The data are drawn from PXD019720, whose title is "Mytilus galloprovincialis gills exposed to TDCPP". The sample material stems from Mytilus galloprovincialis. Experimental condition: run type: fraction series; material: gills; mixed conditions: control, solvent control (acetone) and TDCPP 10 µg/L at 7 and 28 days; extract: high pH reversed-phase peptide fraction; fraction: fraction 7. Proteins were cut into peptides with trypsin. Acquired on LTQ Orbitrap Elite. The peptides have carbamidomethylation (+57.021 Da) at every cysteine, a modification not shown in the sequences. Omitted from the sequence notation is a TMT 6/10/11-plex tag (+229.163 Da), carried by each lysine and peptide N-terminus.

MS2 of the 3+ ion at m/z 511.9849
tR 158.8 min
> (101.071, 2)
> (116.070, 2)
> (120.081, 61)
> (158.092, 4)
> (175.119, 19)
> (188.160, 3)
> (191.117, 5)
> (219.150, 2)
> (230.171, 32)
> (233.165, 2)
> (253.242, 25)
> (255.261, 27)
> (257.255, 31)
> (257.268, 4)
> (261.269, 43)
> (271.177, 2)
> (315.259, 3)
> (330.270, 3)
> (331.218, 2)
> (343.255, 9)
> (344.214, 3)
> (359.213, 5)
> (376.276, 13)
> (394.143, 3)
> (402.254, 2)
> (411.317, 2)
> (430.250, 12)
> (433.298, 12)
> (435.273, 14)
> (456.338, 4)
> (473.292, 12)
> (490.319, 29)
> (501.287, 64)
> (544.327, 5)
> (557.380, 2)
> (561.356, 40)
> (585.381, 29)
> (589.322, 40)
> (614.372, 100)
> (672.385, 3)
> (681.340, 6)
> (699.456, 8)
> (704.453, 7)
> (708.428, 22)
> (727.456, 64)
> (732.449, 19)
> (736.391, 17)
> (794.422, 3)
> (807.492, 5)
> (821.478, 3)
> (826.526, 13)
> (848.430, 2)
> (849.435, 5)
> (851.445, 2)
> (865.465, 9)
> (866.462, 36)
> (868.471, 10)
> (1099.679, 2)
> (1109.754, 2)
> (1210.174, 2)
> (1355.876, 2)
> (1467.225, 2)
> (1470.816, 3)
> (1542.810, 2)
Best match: EAALLVFANK (confidence 99%)
Formula: C66[13C]8H122N14[15N]2O18 | Mass error: -0.2 ppm | Measured neutral mass: 1532.933 Da | Order taken from the database: none
Marked peaks:
120.081: imm. F
230.171: whole tag
331.218: a1
359.213: b1
376.276: y1
402.254: a2
430.250: b2
473.292: a3
490.319: y2
501.287: b3
544.327: y3-NH3
561.356: y3
614.372: b4
699.456: a5
708.428: y4
727.456: b5
807.492: y5
826.526: b6